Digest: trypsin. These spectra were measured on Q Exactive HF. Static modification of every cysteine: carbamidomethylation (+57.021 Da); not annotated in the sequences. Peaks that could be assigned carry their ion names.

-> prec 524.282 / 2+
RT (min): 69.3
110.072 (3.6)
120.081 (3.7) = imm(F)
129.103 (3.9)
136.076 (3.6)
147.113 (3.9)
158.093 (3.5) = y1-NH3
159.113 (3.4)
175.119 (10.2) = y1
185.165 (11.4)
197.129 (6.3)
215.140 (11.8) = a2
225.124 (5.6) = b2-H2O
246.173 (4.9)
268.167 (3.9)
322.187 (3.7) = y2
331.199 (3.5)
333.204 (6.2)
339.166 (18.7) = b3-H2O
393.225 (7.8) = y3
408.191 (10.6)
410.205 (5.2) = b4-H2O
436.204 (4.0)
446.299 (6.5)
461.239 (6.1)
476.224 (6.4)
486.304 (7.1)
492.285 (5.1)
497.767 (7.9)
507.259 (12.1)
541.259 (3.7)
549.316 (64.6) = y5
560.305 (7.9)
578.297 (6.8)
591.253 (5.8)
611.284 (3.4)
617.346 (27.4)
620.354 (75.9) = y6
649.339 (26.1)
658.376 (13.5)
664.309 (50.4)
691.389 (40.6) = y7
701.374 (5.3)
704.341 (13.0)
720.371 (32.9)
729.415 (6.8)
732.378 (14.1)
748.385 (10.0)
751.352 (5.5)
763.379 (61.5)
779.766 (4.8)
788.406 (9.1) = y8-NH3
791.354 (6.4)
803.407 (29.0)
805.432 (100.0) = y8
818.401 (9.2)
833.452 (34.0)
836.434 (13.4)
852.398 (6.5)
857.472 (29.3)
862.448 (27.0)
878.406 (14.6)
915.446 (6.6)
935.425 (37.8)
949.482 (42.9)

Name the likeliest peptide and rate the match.
ELNAAGVAFR
Posterior probability: 0.99
Other contenders: none close
Likely interfering peptide: GSEVGFHGAAPDISVK (3+, m/z 524.27): y1 147.11, y4 446.30, y6 658.38, y7 729.42, y9 857.47